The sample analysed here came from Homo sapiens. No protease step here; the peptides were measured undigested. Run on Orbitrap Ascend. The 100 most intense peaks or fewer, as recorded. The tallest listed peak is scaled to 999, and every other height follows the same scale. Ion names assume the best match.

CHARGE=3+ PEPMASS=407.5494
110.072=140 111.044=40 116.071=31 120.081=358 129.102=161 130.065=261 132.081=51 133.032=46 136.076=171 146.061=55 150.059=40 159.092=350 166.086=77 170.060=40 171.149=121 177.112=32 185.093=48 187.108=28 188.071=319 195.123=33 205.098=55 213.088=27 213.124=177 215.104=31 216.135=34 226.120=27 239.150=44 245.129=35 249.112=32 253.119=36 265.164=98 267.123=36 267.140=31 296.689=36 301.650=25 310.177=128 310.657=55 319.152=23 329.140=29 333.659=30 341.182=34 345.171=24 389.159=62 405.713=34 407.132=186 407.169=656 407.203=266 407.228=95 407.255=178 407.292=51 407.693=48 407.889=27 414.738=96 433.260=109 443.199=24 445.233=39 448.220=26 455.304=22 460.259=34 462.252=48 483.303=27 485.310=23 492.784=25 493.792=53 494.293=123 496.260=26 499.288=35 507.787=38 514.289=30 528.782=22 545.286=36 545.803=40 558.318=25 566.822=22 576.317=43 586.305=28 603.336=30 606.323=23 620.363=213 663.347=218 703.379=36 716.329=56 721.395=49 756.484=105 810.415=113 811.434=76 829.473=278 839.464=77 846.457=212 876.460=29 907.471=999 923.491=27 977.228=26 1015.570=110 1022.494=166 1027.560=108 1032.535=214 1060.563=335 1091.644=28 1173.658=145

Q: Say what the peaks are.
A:
y1 205.098
y3 448.220
y4 576.317
y5 663.347
y6 810.415
y6^2+ 405.713
y7 907.471
y8 1022.494
y7-H2O^2+ 445.233
a2 171.149
int PFSK 460.259
int PFSKKD 703.379
Imm-F 120.081
Imm-W 159.092

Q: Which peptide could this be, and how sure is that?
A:
- VVDPFSKKDW - very high, 99%

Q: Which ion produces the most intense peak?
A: The signal at m/z 907.471 is annotated y7: the last 7 residues (PFSKKDW), charge 1+.

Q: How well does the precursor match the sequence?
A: Calculated m/z: 407.5485; error: +2.2 ppm.

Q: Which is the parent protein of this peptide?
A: Small ribosomal subunit protein eS1 (RPS3A, P61247), residues 21 to 30.